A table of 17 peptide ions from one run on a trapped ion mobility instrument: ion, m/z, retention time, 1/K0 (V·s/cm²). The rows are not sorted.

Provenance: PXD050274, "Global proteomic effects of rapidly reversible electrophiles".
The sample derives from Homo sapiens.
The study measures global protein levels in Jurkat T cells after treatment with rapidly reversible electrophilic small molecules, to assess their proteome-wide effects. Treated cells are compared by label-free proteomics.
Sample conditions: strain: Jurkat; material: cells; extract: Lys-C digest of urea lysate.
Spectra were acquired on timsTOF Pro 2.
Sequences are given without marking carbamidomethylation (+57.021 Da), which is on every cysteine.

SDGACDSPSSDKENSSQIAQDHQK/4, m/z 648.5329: 14.8 min, 1/K0 0.854
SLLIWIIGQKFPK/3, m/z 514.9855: 46.3 min, 1/K0 0.767
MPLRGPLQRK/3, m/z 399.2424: 19.2 min, 1/K0 0.707
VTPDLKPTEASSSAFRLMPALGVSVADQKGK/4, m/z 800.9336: 36.5 min, 1/K0 1.069
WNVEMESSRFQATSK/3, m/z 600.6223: 28.5 min, 1/K0 0.854
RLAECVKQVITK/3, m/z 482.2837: 22.2 min, 1/K0 0.799
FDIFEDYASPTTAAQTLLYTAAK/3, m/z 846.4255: 50.8 min, 1/K0 1.012
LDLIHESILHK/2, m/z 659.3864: 30.4 min, 1/K0 0.994
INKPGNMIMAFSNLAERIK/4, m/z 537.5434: 40.9 min, 1/K0 0.848
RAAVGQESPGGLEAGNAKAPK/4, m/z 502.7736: 18.4 min, 1/K0 0.849
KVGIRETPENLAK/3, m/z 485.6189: 19.1 min, 1/K0 0.808
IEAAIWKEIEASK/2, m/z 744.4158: 34.2 min, 1/K0 1.037
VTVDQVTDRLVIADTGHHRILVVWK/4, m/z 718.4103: 36.2 min, 1/K0 0.944
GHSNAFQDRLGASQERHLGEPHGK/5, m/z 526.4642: 18.9 min, 1/K0 0.822
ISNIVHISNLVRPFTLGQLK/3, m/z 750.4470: 40.3 min, 1/K0 0.954
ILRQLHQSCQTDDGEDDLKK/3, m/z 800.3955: 18.5 min, 1/K0 0.964
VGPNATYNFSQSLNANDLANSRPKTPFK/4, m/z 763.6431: 33.2 min, 1/K0 0.989